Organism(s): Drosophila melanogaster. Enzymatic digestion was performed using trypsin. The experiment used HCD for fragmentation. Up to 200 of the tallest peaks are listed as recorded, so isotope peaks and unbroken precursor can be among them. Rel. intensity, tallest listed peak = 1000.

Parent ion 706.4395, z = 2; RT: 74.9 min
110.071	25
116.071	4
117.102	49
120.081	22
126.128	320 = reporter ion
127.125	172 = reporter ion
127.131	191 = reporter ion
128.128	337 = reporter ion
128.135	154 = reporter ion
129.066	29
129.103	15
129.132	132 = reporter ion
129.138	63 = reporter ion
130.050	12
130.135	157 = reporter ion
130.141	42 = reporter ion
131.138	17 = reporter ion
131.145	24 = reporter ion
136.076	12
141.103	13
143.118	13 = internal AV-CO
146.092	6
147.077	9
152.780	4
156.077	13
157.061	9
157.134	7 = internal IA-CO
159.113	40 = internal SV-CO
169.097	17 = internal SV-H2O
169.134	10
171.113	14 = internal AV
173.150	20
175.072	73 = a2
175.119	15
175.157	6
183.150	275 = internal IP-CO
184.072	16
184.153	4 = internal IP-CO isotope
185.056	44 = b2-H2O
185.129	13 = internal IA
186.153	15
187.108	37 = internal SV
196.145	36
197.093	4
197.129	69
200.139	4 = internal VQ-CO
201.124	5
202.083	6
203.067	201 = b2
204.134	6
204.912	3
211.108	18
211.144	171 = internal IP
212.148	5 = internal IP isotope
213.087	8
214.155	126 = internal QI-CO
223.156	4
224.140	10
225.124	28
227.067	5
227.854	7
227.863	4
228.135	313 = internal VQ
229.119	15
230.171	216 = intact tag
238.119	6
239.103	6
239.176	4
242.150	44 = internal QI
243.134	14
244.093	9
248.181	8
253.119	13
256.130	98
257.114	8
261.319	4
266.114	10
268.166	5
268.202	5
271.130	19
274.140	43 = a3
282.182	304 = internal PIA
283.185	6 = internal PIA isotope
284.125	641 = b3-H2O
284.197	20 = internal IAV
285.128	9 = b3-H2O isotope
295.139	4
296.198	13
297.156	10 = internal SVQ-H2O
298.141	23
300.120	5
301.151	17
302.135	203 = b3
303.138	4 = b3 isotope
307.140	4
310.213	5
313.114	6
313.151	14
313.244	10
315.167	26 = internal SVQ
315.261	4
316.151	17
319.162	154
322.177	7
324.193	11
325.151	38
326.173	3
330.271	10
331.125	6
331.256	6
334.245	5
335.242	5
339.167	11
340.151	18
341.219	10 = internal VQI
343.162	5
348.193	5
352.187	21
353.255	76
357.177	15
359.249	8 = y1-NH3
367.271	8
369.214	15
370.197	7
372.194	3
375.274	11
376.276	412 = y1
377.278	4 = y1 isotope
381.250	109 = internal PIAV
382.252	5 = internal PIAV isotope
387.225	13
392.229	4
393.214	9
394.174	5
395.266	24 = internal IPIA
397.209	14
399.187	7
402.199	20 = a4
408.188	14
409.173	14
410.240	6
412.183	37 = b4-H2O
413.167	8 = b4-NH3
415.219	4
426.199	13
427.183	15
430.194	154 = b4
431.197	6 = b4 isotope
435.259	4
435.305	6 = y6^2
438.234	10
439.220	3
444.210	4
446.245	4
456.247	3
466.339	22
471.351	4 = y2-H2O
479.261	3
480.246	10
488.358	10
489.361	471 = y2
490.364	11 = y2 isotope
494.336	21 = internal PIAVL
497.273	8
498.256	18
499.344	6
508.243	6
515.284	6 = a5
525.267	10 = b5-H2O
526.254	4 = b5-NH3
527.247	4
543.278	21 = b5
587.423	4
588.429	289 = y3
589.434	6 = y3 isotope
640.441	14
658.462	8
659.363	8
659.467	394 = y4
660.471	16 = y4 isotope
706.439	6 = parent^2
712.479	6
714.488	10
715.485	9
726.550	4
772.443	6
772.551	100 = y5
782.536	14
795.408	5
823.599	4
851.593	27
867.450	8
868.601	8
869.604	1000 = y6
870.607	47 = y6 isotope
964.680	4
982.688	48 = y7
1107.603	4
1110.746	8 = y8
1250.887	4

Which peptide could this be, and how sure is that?
#1 DSVQIPIAVLK[TMT6plex], probability 0.99

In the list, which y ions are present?
y1, y2, y3, y4, y5, y6, y7 and y8.